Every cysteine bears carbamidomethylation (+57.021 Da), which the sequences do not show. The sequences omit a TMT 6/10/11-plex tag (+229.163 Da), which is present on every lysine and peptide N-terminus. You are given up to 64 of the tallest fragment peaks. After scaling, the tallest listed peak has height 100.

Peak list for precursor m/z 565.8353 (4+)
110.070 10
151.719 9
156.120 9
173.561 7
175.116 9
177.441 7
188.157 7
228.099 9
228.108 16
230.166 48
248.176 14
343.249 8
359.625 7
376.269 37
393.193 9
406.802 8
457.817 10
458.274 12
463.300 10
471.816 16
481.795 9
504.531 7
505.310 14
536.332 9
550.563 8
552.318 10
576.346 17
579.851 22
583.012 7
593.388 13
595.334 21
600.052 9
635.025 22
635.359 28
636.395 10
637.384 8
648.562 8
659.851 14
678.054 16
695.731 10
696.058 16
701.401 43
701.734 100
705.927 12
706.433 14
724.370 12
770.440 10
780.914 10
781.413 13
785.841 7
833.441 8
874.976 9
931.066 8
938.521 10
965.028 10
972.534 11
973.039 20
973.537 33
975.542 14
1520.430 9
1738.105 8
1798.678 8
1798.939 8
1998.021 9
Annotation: y1 +K 376.269, y2 +E 505.310, y3 +A 576.346, y5 +EQ 833.441, y8 2+ +SLR 595.334, y9 2+ +E 659.851, y10 2+ +E 724.370, y11 2+ +L 780.914, b1 +L 343.249, b4 2+ +KLE 471.816, b5 2+ +E 536.332, b6 2+ +S 579.851, b7 2+ +L 636.395, b4-NH3 2+ 463.300, b8-NH3 2+ 705.927, cleaved tag 230.166, b8-NH3 2+ isotope 706.433, y11 2+ isotope 781.413
Candidates:
1. LKLEESLREQAEK (prob. 99%)
PTMs: only the fixed ones
Calculated monoisotopic mass: 2259.3407 Da
Share of listed intensity explained: 32%
Organism: Mus musculus
Observed mass: 2259.312 Da
Order not shown by the fragments: E9-Q10

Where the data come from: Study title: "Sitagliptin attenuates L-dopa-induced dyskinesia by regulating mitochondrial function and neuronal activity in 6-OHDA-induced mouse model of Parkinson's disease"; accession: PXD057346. Taxon: Mus musculus. Experimental condition: run type: fraction series; material: striatum; mixed conditions: vehicle + L-dopa and sitagliptin + L-dopa; fraction: fraction 05. The enzyme used for digestion was trypsin. The mass spectrometer used was Orbitrap Exploris 240, with HCD as the fragmentation method.